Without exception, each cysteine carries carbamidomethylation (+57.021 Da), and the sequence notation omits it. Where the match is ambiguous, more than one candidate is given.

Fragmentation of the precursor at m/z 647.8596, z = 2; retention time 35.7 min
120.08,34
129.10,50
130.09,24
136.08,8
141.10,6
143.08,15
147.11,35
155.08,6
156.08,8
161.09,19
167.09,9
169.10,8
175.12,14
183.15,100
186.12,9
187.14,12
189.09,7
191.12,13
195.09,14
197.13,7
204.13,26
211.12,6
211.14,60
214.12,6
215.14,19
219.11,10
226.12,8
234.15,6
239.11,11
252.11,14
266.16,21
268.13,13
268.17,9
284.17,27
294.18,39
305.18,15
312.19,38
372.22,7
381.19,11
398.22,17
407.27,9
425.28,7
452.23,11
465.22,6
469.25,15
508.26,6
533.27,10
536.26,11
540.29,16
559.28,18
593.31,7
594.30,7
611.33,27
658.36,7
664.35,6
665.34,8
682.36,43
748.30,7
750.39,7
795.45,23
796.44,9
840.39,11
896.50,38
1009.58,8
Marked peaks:
147.11 → y1
284.17 → y2
398.22 → y3
469.25 → y4
540.29 → y5
611.33 → y6
682.36 → y7
795.45 → y8
896.50 → y9
1009.58 → y10
189.09 → b2
129.10 → y1-H2O
130.09 → y1-NH3
266.16 → y2-H2O
381.19 → y3-NH3
452.23 → y4-NH3
594.30 → y6-NH3
665.34 → y7-NH3
268.13 → b3-H2O
161.09 → a2
214.12 → int. AAA
294.18 → int. TPL-H2O
312.19 → int. TPL
425.28 → int. PLTL
Top hit: STPLTLAAAANHK [confident]
Elemental formula: C56H95N17O18 | Theoretical neutral mass: 1293.7041 Da | Mass error: +0.4 ppm | Bond coverage: 11 of 12 | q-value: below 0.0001 | From protein: 2-succinyl-5-enolpyruvyl-6-hydroxy-3-cyclohexene-1-carboxylate synthase (menD, B4EZ42) | Location: 34-46 | Taxon: Proteus mirabilis | Neutral mass: 1293.705 Da

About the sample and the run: The study covers Candida albicans and Proteus mirabilis HI4320. The enzyme used for digestion was trypsin. The instrument in this experiment was Q Exactive HF.